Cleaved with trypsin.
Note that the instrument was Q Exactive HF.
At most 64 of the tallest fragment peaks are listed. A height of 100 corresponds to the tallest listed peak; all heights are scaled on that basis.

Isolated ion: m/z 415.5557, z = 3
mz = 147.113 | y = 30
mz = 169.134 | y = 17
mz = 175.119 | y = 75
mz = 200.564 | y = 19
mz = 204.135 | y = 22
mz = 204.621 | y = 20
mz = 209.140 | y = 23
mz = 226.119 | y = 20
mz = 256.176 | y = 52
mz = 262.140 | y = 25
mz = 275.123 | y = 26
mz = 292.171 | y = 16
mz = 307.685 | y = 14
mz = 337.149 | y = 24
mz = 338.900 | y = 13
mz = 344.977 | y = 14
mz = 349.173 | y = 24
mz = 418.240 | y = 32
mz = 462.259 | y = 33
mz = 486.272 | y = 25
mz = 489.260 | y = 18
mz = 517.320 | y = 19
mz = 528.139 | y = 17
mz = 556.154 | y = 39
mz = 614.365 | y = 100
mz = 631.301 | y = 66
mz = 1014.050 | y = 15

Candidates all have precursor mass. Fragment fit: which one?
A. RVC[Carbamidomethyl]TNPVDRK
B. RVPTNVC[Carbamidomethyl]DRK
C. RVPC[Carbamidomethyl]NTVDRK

Chosen: A (RVC[Carbamidomethyl]TNPVDRK).

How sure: almost certain, 99%
Annotated peaks: 147.113 (y1), 256.176 (b2), 307.685 (y5^2+), 418.240 (y3), 517.320 (y4), 614.365 (y5), 631.301 (b5)